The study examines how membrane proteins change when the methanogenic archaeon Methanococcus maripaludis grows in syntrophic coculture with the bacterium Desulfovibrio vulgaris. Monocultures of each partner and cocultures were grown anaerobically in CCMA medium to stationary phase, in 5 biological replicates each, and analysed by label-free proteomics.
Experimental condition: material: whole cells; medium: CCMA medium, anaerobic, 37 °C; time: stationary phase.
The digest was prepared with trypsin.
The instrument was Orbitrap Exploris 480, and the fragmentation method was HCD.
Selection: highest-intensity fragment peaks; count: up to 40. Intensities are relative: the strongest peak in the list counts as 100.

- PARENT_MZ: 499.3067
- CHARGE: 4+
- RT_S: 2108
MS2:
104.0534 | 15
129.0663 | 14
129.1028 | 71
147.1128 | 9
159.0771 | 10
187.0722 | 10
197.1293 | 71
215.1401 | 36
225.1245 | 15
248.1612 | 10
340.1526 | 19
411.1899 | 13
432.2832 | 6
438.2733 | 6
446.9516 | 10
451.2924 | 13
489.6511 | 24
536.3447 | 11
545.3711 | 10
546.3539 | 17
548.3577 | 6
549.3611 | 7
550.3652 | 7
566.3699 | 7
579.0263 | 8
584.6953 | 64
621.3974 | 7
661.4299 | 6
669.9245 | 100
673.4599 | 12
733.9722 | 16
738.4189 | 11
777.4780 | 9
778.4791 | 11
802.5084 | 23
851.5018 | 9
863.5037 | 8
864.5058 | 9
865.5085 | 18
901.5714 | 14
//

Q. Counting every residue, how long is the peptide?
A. Peptide length = 19 residues.

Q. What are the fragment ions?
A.
y1 +K: 147.1128
y2 +T: 248.1612
y4 +AL: 432.2832
y5 +L: 545.3711
y6 +K: 673.4599
y7 +E: 802.5084
y8 +V: 901.5714
y8^2: 451.2924
y10^2 +GL: 536.3447
y12^2 +GL: 621.3974
y13^2 +P: 669.9245
y13^3: 446.9516
y14^2 +K: 733.9722
y14^3: 489.6511
y16^3 +AV: 546.3539
y17^3 +D: 584.6953
y1-18: 129.1028
b2-18: 225.1245
b3-18: 340.1526
b4-18: 411.1899
b17-17^2: 865.5085
a2: 215.1401
int. DA-28: 159.0771
int. DA: 187.0722
int. PGLGL: 438.2733

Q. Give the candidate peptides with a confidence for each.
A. EIDAVKPGLGLVEKLALTK - secure

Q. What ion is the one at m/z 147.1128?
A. That peak, m/z 147.1128, is y1: the last residue (K), charge 1+.

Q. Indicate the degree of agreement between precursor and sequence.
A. Error in ppm: +7.7 (calculated m/z 499.3029).

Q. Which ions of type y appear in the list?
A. y1, y2, y4, y5, y6, y7, y8, y10, y12, y13, y14, y16 and y17.